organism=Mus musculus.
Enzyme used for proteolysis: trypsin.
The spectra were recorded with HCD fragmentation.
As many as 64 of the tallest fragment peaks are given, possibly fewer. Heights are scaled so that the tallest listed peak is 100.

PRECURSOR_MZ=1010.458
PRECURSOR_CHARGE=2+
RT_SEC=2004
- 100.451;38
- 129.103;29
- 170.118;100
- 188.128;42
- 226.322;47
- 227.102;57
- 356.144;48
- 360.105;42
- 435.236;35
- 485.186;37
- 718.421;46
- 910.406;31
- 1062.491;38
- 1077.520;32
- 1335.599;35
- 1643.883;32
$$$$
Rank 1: VTPEEEEEDEDGIIM(+15.99)IR, probability 0.90
Mods: oxidation on M15
Elemental formula: C83H134N20O36S
Backbone bonds with an ion: 5 of 16
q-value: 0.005
Source protein: Sodium/hydrogen exchanger 1 (Slc9a1, Q61165)
Position in protein: 754-770
Species: Mus musculus
Labelled peaks: 356.14 [internal PEE], 360.11 [internal DED], 435.24 [y3], 485.19 [internal PEEE], 718.42 [y6], 910.41 [y15²⁺], 1077.52 [y9], 1335.60 [y11]